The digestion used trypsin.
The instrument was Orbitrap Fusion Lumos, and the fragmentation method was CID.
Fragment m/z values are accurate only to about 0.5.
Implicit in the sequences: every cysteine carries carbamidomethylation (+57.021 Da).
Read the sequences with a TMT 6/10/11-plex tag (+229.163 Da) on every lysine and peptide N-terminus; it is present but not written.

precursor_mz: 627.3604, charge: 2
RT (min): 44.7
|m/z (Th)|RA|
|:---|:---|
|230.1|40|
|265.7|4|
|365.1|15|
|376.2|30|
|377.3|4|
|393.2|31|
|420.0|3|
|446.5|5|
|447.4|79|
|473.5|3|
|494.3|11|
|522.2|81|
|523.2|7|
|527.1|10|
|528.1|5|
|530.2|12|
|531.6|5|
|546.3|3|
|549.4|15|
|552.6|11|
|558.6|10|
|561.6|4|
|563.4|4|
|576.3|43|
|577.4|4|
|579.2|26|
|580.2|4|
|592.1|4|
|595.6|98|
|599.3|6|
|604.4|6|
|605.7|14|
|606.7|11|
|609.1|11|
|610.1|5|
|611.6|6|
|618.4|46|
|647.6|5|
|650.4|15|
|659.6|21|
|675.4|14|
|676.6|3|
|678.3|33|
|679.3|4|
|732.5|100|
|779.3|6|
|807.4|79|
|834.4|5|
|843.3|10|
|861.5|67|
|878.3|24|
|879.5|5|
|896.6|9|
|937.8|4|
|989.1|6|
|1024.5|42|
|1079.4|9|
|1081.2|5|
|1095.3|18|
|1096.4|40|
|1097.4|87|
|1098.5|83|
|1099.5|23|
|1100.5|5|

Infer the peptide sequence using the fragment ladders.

The precursor appears at m/z 627.3604 with charge 2+; its neutral mass is 1252.706 Da.

y ions read from the C-terminal end; the starting point is water plus a proton (19.018):
y1 376.2: +357.2 = K(+229.16)
y2 447.4: +71.2 = A
y3 576.3: +128.9 = E
y4 675.4: +99.1 = V
y5 732.5: +57.1 = G
y6 861.5: +129.0 = E
MH+ minus the last y ion: 392.2 = Y with the terminal +229.16

Stepping through the b ions from the N-terminus, beginning from a proton (1.007):
b1 393.2: +392.2 = Y with the terminal +229.16
b2 522.2: +129.0 = E
b3 579.2: +57.0 = G
b4 678.3: +99.1 = V
b5 807.4: +129.1 = E
b6 878.3: +70.9 = A
Difference between MH+ less water and the last b ion: 357.4 = K(+229.16)

The sequence assigned to this spectrum is YEGVEAK, and its computed mass is 1252.707 Da.

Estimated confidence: confident
Fragment ions: y5 at 732.5, b2 at 522.2, y2 at 447.4, b5 at 807.4, y6 at 861.5, precursor-H2O 2+ at 618.4, y3 at 576.3, b4 at 678.3, b1 at 393.2, y1 at 376.2, b3 at 579.2, b6 at 878.3, a1 at 365.1, y4 at 675.4, a2 at 494.3, b2 isotope at 523.2, b6 isotope at 879.5, y1 isotope at 377.3, b4 isotope at 679.3, y3 isotope at 577.4, b3 isotope at 580.2